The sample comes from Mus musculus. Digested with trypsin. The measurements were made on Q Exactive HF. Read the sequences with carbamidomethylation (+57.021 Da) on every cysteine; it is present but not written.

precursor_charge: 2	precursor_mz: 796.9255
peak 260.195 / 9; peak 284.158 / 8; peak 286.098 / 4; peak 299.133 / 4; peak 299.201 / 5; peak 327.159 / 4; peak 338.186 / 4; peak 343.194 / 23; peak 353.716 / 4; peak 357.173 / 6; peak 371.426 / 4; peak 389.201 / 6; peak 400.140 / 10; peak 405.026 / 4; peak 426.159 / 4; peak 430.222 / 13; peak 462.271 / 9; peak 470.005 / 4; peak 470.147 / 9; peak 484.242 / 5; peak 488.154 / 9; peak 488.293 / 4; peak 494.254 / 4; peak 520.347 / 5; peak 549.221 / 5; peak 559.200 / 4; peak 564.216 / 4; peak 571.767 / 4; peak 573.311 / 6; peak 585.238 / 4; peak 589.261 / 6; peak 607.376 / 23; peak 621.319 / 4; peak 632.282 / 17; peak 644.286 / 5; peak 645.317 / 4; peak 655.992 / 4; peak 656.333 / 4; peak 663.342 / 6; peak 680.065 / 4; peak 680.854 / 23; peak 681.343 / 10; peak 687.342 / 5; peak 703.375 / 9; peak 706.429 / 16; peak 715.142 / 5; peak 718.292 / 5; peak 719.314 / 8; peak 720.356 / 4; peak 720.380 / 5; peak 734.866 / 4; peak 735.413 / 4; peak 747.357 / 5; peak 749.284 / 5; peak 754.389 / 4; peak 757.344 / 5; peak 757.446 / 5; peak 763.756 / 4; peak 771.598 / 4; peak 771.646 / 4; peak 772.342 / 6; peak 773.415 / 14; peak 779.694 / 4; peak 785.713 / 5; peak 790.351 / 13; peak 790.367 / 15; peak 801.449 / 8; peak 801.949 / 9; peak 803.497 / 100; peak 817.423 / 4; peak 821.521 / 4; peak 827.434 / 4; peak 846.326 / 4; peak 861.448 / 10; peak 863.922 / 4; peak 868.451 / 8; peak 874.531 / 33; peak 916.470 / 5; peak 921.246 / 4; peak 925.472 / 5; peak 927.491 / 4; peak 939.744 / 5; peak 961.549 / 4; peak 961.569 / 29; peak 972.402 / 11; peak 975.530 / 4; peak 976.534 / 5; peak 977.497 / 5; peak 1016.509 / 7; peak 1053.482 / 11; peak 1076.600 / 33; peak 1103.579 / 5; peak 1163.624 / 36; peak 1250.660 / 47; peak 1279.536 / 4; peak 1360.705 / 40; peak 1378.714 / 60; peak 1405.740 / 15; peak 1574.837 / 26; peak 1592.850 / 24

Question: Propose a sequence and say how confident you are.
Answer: TLQSSDSAPVSFLLK
Estimated probability: 0.99

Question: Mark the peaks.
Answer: {"y2": 260.195, "y4": 520.347, "y5": 607.376, "y7": 803.497, "y8": 874.531, "y9": 961.569, "y10": 1076.600, "y11": 1163.624, "y12": 1250.660, "y13": 1378.714, "b3": 343.194, "b4": 430.222, "b6": 632.282, "b7": 719.314, "b8": 790.351, "y11-H2O++": 573.311, "y13-H2O": 1360.705, "y13-H2O++": 680.854, "y13-NH3++": 681.343, "b8-H2O": 772.342, "prec": 1592.850, "internal PVS": 284.158}

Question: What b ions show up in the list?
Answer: b3, b4, b6, b7 and b8.

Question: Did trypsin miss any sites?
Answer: No missed sites.